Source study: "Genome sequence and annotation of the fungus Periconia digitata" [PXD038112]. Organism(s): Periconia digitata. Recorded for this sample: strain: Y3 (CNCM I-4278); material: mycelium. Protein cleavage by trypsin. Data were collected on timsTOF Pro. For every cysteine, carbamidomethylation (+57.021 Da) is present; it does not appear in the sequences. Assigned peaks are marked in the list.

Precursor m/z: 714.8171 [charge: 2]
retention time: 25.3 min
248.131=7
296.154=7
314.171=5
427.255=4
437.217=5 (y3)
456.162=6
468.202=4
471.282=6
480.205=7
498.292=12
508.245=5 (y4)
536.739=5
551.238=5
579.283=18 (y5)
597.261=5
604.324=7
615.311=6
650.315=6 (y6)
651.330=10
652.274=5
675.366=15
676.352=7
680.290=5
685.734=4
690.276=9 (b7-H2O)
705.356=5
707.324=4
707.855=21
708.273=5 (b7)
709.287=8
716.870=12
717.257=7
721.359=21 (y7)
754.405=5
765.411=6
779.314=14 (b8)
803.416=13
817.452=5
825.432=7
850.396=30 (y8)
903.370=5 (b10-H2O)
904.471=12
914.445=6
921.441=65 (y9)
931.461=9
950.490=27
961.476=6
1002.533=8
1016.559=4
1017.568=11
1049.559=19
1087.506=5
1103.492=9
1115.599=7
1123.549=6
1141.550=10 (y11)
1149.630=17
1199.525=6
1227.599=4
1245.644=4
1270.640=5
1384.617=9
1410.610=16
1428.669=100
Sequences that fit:
1. TGEGYAEAAAAFDR - 99%
Modified residues: none | Elemental formula: C61H89N17O23 | Share of listed intensity explained: 27% | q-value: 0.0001 | From protein: Uncharacterized protein (PDIGIT_LOCUS7225, A0A9W4UDG2) | Residues: 317-330 | Species: Periconia digitata | Order not shown by the fragments: T1-E3, G4-Y5, F12-R14